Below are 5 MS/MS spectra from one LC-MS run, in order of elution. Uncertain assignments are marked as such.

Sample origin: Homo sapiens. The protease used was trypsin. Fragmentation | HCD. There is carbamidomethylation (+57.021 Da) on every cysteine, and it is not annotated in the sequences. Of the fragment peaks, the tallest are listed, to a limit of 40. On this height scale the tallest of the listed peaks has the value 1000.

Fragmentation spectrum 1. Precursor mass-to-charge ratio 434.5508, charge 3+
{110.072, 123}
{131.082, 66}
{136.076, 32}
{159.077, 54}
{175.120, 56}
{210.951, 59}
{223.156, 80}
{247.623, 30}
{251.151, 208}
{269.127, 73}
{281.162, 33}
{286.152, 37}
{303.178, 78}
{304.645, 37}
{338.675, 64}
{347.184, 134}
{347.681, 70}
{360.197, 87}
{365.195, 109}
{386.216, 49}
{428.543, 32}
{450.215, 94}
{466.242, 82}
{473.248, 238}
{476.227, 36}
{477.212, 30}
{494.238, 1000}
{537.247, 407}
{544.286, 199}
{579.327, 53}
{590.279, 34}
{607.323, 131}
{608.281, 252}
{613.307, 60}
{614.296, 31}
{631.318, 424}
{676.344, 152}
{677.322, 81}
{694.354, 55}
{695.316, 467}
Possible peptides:
#1 HLNELSASM(+15.99)QR [0.99]
Precursor error: +8.6 ppm; Intensity explained: 94%
Fragment ions: 494.238 = b4; 695.316 = y6; 631.318 = y6-CH4SO; 537.247 = y4; 608.281 = y5; 473.248 = y4-CH4SO; 251.151 = b2; 544.286 = y5-CH4SO; 676.344 = b6-H2O; 347.184 = b3-H2O; 607.323 = b5; 110.072 = imm H; 365.195 = b3; 450.215 = y3; 466.242 = a4; 677.322 = b6-NH3; 223.156 = a2; 303.178 = y2; 269.127 = y4^2; 347.681 = b6^2; 131.082 = internal SA-CO; 338.675 = b6-H2O^2; 175.120 = y1; 694.354 = b6; 159.077 = internal SA; 579.327 = a5; 386.216 = y3-CH4SO; 304.645 = y5^2; 286.152 = y2-NH3; 476.227 = b4-H2O; 590.279 = y5-H2O; 428.543 = precursor-H2O^3; 247.623 = b4^2; 477.212 = b4-NH3

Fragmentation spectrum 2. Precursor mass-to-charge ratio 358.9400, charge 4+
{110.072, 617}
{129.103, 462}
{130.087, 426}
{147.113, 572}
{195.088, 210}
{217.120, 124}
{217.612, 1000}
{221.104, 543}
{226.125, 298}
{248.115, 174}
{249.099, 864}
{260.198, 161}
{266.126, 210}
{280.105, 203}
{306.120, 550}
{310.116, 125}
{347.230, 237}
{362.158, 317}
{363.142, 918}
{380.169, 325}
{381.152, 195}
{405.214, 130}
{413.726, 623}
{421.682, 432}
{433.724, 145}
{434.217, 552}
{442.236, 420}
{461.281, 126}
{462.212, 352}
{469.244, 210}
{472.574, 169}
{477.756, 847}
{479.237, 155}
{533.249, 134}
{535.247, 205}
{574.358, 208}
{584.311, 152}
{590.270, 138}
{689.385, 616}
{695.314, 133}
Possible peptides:
#1 QHGGVAGHDLNSLK [0.99]
Precursor error: +6.3 ppm; Intensity explained: 78%
Fragment ions: 363.142 = b4-NH3; 249.099 = b2-NH3; 477.756 = y9^2; 413.726 = y7^2; 110.072 = imm H; 689.385 = y6; 147.113 = y1; 306.120 = b3-NH3; 129.103 = y1-H2O; 421.682 = b9-NH3^2; 130.087 = y1-NH3; 442.236 = y8^2; 462.212 = b5-NH3; 380.169 = b4; 362.158 = b4-H2O; 347.230 = y3; 266.126 = b2; 195.088 = internal HG; 469.244 = y9-NH3^2; 574.358 = y5; 535.247 = b11-NH3^2; 381.152 = internal AGHD; 248.115 = b2-H2O; 260.198 = y2; 479.237 = b5; 584.311 = y12^2; 433.724 = y8-NH3^2; 590.270 = b7-NH3; 533.249 = b6-NH3; 405.214 = y7-NH3^2; 310.116 = internal GHD

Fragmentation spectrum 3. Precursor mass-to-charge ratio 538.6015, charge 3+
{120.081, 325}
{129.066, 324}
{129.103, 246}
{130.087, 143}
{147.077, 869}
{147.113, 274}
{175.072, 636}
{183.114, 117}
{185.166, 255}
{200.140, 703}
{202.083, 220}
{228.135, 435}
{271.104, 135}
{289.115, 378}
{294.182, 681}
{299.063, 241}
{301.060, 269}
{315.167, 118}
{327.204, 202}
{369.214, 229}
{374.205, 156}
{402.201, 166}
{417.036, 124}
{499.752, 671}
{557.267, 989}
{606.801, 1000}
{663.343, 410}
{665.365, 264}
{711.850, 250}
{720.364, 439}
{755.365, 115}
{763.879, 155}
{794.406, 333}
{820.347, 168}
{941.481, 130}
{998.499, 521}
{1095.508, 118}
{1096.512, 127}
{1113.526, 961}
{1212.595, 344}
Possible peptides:
#1 SSNLVDGFENKEFK [0.99]
Precursor error: +5.8 ppm; Intensity explained: 88%
Fragment ions: 606.801 = y10^2; 557.267 = y9^2; 1113.526 = y9; 147.077 = a2; 200.140 = internal NL-CO; 294.182 = y2; 499.752 = y8^2; 175.072 = b2; 998.499 = y8; 720.364 = y12^2; 228.135 = internal NL; 663.343 = y11^2; 289.115 = b3; 1212.595 = y10; 794.406 = y6; 120.081 = imm F; 147.113 = y1; 665.365 = y5; 711.850 = y12-NH3^2; 129.103 = y1-H2O; 202.083 = internal SN; 327.204 = internal NLV; 402.201 = b4; 374.205 = a4; 763.879 = y13^2; 130.087 = y1-NH3; 271.104 = b3-H2O; 941.481 = y7; 1096.512 = y9-H2O+i; 1095.508 = y9-H2O; 315.167 = internal SNL; 755.365 = y13-NH3^2

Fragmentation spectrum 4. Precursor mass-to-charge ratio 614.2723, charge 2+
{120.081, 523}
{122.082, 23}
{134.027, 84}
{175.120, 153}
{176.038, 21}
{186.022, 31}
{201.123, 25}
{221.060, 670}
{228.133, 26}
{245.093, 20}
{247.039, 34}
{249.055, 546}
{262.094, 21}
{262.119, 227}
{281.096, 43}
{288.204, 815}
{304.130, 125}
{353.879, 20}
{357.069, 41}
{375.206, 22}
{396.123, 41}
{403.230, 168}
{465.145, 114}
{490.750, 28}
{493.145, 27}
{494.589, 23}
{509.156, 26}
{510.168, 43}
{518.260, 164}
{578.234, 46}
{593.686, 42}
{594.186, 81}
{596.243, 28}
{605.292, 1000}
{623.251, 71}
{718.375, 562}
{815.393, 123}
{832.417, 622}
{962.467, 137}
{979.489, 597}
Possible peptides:
#1 SCFNLSDDIR picked at isotope +1 [0.80]
#2 SCFN(+0.98)LSDDIR [0.10]
Fragment ions for the leading candidate: 605.292 = y5; 288.204 = y2; 832.417 = y7; 979.489 = y8; 718.375 = y6; 120.081 = imm F; 262.119 = internal FN; 403.230 = y3; 518.260 = y4; 175.120 = y1; 962.467 = y8-NH3; 815.393 = y7-NH3; 228.133 = internal NL; 201.123 = internal LS; 375.206 = internal FNL

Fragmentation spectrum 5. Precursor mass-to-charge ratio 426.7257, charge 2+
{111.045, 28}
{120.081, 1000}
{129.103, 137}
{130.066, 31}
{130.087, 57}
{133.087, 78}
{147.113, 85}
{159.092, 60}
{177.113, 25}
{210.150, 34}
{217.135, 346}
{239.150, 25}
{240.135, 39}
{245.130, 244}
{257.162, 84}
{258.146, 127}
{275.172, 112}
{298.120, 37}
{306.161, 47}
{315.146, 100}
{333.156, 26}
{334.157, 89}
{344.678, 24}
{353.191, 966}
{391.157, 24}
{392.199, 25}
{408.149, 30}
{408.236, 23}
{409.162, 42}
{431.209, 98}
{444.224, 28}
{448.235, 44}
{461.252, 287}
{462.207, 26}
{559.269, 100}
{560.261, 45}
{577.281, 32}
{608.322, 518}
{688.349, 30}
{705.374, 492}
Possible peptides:
#1 FPFWQK [0.99]
Precursor error: +4.5 ppm; Intensity explained: 90%
Fragment ions: 120.081 = imm F; 353.191 = y5^2; 608.322 = y4; 705.374 = y5; 217.135 = a2; 461.252 = y3; 245.130 = b2; 129.103 = y1-H2O; 258.146 = y2-NH3; 275.172 = y2; 559.269 = internal PFWQ; 315.146 = internal WQ; 431.209 = internal PFW; 334.157 = internal FW; 147.113 = y1; 257.162 = y2-H2O; 159.092 = imm W; 130.087 = y1-NH3; 306.161 = internal FW-CO; 688.349 = y5-NH3; 444.224 = y3-NH3; 392.199 = b3; 344.678 = y5-NH3^2